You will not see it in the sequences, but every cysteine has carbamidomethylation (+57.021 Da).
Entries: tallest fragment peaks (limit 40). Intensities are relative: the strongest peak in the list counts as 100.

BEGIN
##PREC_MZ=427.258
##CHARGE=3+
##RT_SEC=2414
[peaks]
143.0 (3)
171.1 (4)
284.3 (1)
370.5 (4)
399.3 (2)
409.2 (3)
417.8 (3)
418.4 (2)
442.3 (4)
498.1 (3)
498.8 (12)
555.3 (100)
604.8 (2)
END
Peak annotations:
mz,ion
442.3,y8++
498.8,y9++
555.3,y10++
171.1,b2
284.3,b3
143.0,a2
Ranked matches:
1. AVIIATGAEYK(+8)K(+8) (confidence 0.90)
Calculated monoisotopic mass: 1278.7518 Da
Intensity explained: 87%
From protein: Thioredoxin reductase (trxB, P66010)
Protein's organism: Staphylococcus aureus
Measured neutral mass: 1278.752 Da
Residues whose order the peaks leave open: A1-V2, A5-K12

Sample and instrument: The sample analysed here came from Staphylococcus aureus subsp. aureus str. Newman. The proteins underwent trypsin digestion. Fragmentation type: CID. The fragment scans are low resolution (about ±0.5 m/z).